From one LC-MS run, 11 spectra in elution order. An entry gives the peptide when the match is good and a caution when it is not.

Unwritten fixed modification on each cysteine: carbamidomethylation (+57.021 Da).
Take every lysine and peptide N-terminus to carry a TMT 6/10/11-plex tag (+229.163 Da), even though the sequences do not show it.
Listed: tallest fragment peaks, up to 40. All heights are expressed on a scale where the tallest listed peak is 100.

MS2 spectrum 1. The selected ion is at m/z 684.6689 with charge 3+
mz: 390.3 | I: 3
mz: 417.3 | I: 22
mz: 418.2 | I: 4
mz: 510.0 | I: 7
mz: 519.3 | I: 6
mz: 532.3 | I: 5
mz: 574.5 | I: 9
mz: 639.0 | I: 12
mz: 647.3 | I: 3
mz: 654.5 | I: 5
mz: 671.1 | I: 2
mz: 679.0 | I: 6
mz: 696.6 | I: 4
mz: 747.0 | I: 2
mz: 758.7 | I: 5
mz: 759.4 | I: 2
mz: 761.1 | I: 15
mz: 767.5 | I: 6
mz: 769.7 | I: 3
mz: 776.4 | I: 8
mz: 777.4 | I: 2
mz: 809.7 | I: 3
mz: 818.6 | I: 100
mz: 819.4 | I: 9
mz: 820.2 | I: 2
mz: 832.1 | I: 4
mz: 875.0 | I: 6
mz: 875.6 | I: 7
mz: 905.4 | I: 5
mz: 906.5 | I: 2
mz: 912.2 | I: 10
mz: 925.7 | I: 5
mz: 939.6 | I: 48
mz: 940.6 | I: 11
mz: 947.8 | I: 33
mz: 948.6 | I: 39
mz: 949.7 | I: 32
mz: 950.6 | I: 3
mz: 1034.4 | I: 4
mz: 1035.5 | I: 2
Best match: CEQEEEKEDLER (confidence 99%)
Mods: only the fixed ones
Elemental formula: C78[13C]8H140N20[15N]2O33S
Monoisotopic mass: 2050.9883 Da
Explained intensity: 61%
Bonds covered: 11 of 11
What each peak is:
mz,ion
390.3,b1
417.3,y3
418.2,y3 iso1
510.0,y6^2
519.3,b2
532.3,y4
574.5,y7^2
639.0,y8^2
647.3,b3
696.6,b7^2
761.1,b8^2
767.5,y10^2
776.4,b4
777.4,b4 iso1
818.6,b9^2
832.1,y11^2
875.0,b10^2
905.4,b5
906.5,b5 iso1
939.6,b11^2
1034.4,b6
1035.5,b6 iso1

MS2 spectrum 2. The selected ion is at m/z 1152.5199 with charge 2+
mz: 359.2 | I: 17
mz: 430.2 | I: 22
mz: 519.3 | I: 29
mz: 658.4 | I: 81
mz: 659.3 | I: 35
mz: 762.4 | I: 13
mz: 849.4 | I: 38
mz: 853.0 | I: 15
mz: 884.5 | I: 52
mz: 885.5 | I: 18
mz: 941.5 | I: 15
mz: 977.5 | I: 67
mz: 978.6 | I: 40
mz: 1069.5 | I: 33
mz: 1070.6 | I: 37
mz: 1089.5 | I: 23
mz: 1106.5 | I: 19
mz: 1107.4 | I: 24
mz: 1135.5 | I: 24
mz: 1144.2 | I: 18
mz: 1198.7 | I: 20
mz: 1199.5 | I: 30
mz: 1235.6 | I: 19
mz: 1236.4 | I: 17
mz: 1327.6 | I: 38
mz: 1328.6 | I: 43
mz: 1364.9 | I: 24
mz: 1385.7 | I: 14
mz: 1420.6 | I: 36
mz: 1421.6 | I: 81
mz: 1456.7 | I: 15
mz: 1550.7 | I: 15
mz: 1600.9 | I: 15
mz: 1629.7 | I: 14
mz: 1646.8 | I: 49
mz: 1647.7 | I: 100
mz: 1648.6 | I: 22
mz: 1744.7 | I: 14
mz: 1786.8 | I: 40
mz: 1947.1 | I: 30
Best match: EAGGNPEGQEEGASGGESAWR (confidence 99%)
Mods: only the fixed ones
Elemental formula: C91[13C]4H143N28[15N]O38
Monoisotopic mass: 2303.0253 Da
Explained intensity: 55%
Bonds covered: 11 of 20
What each peak is:
mz,ion
359.2,b1
430.2,b2
519.3,y4
658.4,b5
659.3,b5 iso1
762.4,y7
849.4,y8
884.5,b7
885.5,b7 iso1
941.5,b8
977.5,y10
978.6,y10 iso1
1069.5,b9
1089.5,y11-NH3
1106.5,y11
1198.7,b10
1235.6,y12
1236.4,y12 iso1
1327.6,b11
1420.6,y14
1629.7,y16-NH3
1646.8,y16

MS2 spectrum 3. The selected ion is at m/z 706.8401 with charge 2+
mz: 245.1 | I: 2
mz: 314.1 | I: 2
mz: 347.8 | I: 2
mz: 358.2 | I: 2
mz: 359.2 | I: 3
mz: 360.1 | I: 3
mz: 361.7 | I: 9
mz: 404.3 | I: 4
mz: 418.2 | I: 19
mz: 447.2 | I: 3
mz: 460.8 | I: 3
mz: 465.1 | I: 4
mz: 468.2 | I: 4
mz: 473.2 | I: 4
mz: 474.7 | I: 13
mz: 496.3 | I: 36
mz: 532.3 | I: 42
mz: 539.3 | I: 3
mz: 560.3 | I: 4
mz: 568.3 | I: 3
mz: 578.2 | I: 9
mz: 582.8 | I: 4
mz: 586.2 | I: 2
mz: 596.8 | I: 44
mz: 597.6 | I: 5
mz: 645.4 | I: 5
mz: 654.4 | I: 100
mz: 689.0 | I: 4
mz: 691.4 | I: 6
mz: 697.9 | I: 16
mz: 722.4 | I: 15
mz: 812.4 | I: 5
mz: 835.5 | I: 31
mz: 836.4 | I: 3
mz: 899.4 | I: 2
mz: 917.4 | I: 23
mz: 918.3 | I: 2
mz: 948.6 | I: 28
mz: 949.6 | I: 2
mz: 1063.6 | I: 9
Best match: EHPEILDEDS (confidence 99%)
Mods: only the fixed ones
Elemental formula: C57[13C]4H94N13[15N]O24
Monoisotopic mass: 1411.6670 Da
Explained intensity: 87%
Bonds covered: 8 of 9
What each peak is:
mz,ion
359.2,b1
418.2,b5^2
447.2,y4-H2O
465.1,y4
468.2,a2
474.7,b6^2
496.3,b2
532.3,b7^2
560.3,y5-H2O
578.2,y5
596.8,b8^2
654.4,b9^2
691.4,y6
697.9,parent-H2O^2
722.4,b4
835.5,b5
836.4,b5 iso1
899.4,y8-H2O
917.4,y8
918.3,y8 iso1
948.6,b6
949.6,b6 iso1
1063.6,b7

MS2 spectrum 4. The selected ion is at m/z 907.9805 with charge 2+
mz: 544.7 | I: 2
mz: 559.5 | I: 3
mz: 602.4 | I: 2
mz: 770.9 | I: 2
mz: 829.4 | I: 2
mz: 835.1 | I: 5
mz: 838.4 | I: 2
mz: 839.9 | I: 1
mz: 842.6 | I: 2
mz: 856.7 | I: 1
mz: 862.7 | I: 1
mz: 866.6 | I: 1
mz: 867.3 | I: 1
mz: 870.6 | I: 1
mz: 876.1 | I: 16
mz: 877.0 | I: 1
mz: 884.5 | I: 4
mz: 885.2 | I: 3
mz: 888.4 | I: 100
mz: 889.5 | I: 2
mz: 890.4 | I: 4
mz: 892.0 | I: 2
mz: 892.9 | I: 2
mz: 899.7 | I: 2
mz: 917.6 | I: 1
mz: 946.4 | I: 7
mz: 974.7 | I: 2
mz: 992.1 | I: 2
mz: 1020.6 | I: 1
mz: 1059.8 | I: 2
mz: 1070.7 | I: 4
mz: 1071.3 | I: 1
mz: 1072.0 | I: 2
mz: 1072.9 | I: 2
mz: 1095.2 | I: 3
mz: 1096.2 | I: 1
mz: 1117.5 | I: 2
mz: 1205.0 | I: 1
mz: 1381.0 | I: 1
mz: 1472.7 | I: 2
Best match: LSGGPLANGENSNLSR (confidence 60%)
What each peak is:
mz,ion
876.1,y8
877.0,y8 iso1

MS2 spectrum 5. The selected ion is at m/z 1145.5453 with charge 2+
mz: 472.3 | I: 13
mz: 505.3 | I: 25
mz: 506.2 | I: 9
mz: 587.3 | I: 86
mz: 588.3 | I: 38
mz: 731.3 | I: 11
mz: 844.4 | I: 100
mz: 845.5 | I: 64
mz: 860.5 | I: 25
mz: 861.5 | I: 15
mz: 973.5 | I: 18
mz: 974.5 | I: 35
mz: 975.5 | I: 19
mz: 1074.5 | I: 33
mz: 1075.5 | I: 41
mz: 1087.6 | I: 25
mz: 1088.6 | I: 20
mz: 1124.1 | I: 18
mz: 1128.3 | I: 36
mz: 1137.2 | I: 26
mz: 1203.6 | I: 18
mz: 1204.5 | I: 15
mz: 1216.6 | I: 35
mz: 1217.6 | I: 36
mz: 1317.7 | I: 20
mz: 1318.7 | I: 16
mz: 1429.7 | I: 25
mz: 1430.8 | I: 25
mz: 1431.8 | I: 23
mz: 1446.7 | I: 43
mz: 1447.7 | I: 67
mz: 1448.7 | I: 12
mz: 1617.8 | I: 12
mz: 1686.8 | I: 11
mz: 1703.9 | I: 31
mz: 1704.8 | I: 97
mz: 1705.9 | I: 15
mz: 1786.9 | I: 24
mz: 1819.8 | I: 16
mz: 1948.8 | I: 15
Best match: IEDSGENLETEPLESQDR (confidence 99%)
Mods: only the fixed ones
Elemental formula: C91[13C]4H153N24[15N]O40
Monoisotopic mass: 2289.0811 Da
Explained intensity: 62%
Bonds covered: 10 of 17
What each peak is:
mz,ion
472.3,b2
505.3,y4
506.2,y4 iso1
587.3,b3
588.3,b3 iso1
731.3,b5
844.4,y7
845.5,y7 iso1
860.5,b6
861.5,b6 iso1
973.5,y8
974.5,b7
975.5,b7 iso1
1074.5,y9
1087.6,b8
1088.6,b8 iso1
1203.6,y10
1204.5,y10 iso1
1216.6,b9
1317.7,b10
1318.7,b10 iso1
1429.7,b11-NH3
1446.7,b11
1686.8,y15-NH3
1703.9,y15

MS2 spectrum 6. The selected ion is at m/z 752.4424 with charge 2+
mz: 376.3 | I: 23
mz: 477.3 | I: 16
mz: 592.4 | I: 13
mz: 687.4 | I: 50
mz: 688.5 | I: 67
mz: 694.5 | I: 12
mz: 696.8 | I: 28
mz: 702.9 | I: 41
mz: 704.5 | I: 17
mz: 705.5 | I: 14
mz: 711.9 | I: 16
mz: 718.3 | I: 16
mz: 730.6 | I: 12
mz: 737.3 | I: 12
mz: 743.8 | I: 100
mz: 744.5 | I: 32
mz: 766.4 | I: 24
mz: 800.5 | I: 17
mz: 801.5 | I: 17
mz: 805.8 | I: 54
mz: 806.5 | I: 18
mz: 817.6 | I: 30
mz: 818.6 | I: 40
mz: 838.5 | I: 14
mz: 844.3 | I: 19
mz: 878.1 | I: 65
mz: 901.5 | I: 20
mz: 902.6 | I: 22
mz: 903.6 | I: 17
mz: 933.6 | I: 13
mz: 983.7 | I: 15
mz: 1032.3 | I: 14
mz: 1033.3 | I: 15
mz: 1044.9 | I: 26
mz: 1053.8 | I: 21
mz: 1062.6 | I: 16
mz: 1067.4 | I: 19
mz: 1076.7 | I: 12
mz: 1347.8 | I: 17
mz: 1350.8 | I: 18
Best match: NVEDISLQK (confidence 85%)
Mods: only the fixed ones
Elemental formula: C60[13C]8H116N14[15N]2O21
Monoisotopic mass: 1502.8710 Da
Explained intensity: 23%
Bonds covered: 3 of 8
What each peak is:
mz,ion
376.3,y1
687.4,b4
704.5,y4
743.8,parent-H2O^2
800.5,b5
817.6,y5

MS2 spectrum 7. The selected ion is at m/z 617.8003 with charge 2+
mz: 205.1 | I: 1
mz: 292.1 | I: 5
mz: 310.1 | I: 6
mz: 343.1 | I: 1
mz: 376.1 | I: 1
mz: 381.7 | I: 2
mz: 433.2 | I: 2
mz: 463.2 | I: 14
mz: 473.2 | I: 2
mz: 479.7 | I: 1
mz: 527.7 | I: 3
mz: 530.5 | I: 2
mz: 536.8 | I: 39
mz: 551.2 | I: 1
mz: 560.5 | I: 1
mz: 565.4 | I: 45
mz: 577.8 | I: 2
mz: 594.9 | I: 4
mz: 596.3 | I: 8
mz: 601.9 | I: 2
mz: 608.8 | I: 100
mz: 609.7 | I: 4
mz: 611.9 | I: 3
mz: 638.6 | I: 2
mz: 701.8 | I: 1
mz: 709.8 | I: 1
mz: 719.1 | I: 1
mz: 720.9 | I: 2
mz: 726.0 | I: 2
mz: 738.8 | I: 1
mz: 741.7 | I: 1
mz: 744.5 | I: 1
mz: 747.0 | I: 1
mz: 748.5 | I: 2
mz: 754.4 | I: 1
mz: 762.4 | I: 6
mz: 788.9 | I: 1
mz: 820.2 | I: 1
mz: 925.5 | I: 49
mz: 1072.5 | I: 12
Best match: FQQEYFGS (confidence 99%)
Mods: only the fixed ones
Elemental formula: C55[13C]4H80N11[15N]O17
Monoisotopic mass: 1233.5869 Da
Explained intensity: 53%
Bonds covered: 3 of 7
What each peak is:
mz,ion
292.1,y3-H2O
310.1,y3
473.2,y4
608.8,parent-H2O^2
762.4,b4
925.5,b5
1072.5,b6

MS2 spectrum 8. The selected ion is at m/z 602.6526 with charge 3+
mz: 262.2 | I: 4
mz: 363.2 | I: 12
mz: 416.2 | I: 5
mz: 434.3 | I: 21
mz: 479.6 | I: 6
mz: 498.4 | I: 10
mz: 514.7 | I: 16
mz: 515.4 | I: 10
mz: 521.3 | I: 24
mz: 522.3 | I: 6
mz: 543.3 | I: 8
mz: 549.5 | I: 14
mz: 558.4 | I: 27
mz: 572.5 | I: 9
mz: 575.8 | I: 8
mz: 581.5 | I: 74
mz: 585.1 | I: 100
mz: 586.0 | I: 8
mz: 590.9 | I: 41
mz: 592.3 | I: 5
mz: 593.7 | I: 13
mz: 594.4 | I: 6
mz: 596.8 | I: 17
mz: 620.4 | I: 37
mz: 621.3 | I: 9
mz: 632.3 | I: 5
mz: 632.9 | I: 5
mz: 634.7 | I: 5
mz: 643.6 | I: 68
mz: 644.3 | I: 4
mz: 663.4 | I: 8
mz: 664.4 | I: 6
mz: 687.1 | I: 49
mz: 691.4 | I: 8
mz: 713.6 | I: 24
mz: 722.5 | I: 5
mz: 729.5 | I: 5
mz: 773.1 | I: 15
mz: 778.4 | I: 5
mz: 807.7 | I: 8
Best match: SPSDLLDASAVSATSR (confidence 99%)
Mods: only the fixed ones
Elemental formula: C72[13C]4H129N20[15N]O29
Monoisotopic mass: 1804.9370 Da
Explained intensity: 68%
Bonds covered: 8 of 15
What each peak is:
mz,ion
262.2,y2
363.2,y3
434.3,y4
514.7,b8^2
521.3,y5
522.3,y5 iso1
549.5,b9-H2O^2
558.4,b9^2
585.1,b10-H2O^2
593.7,b10^2
596.8,parent-H2O^3
620.4,y6
621.3,y6 iso1
643.6,b11^2
644.3,y13-H2O^2
687.1,b12^2
691.4,y7
713.6,b13-H2O^2
722.5,b13^2
729.5,b5
773.1,b14^2
778.4,y8

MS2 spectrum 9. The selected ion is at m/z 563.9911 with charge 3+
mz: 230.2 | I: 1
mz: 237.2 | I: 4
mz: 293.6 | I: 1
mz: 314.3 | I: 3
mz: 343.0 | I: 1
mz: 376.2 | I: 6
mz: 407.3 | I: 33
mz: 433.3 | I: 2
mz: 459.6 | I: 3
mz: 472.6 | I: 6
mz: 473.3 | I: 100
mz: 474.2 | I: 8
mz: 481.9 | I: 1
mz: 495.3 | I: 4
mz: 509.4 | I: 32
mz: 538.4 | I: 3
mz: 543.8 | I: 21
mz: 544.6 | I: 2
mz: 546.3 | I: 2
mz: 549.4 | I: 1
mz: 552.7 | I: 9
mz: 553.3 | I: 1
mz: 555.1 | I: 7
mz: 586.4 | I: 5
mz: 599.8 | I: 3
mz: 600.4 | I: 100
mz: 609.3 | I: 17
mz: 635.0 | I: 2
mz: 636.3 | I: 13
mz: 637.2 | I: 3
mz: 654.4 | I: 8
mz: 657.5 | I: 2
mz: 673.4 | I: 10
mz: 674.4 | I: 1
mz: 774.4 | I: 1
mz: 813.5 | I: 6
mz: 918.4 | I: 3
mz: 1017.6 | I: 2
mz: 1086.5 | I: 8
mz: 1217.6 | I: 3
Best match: IQM(+15.99)INGSDLPK (confidence 90%)
Mods: oxidation on M3
Elemental formula: C68[13C]8H130N16[15N]2O22S
Monoisotopic mass: 1688.9537 Da
Explained intensity: 65%
Bonds covered: 4 of 10
What each peak is:
mz,ion
237.2,y2^2
376.2,y1
473.3,y2
474.2,y2 iso1
495.3,b7^2
543.8,b8-H2O^2
552.7,b8^2
586.4,y3
600.4,b9-H2O^2 or b3-H2O
609.3,b9^2
1086.5,b8-H2O
1217.6,b9

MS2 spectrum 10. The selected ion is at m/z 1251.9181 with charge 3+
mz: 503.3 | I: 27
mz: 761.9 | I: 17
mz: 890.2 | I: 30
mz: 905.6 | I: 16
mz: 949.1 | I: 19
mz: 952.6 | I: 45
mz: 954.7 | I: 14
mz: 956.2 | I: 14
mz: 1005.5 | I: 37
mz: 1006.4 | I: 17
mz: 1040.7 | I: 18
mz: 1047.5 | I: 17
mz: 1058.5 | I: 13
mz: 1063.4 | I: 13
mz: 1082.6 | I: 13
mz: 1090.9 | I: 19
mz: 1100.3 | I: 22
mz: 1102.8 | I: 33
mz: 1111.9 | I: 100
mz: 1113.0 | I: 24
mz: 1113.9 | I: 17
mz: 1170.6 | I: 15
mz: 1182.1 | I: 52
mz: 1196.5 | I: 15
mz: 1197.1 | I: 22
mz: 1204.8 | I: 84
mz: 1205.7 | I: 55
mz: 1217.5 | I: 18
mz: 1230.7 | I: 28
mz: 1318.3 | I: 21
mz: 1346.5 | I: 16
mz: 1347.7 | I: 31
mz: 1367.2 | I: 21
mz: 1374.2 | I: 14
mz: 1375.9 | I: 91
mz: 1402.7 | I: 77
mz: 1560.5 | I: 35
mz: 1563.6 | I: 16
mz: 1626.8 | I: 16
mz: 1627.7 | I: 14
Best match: TGDDEEEPEDADENAEEELLRGEPLLPAGTQR (confidence 90%)
Mods: only the fixed ones
Elemental formula: C152[13C]4H246N41[15N]O65
Monoisotopic mass: 3752.7340 Da
Explained intensity: 40%
Bonds covered: 10 of 31
What each peak is:
mz,ion
503.3,b3
890.2,y16^2
952.6,y9
954.7,y17^2
1005.5,b7
1006.4,b7 iso1
1047.5,y19^2
1102.8,y20-H2O^2 or b8
1111.9,y20^2
1204.8,y22^2
1230.7,b20^2
1346.5,b10
1563.6,b26^2

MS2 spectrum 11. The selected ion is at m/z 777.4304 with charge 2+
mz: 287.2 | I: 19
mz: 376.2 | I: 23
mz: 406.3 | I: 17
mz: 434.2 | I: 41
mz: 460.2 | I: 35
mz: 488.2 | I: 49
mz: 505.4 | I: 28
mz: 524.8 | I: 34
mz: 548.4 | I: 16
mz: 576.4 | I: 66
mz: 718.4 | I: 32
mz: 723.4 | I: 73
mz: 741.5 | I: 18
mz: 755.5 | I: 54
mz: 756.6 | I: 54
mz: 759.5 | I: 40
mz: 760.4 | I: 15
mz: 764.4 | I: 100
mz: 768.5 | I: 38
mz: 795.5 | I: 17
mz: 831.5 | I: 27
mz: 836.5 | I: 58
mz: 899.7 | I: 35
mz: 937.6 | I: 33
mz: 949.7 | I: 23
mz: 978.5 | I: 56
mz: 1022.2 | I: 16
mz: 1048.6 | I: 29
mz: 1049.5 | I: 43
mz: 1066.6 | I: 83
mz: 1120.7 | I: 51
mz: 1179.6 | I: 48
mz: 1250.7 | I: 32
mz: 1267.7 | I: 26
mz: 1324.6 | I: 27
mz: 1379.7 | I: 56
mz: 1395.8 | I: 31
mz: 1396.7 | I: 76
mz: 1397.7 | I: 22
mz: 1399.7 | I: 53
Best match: GFAAFLTELAER (confidence 99%)
Mods: only the fixed ones
Elemental formula: C69[13C]4H113N16[15N]O20
Monoisotopic mass: 1552.8452 Da
Explained intensity: 58%
Bonds covered: 11 of 11
What each peak is:
mz,ion
287.2,b1
406.3,a2
434.2,b2
488.2,y4
505.4,b3
548.4,a4
576.4,b4
718.4,y6
723.4,b5
768.5,parent-H2O^2
831.5,y7
836.5,b6
937.6,b7
978.5,y8
1048.6,b8-H2O
1049.5,y9
1066.6,b8
1120.7,y10
1179.6,b9
1250.7,b10
1267.7,y11
1379.7,b11

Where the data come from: Sample origin: Homo sapiens. Experimental condition: fraction: 2. Proteins were proteolysed with trypsin. The instrument in this experiment was Orbitrap Fusion Lumos; ions were fragmented by CID. Fragment masses are of low resolution, good to about 0.5 m/z.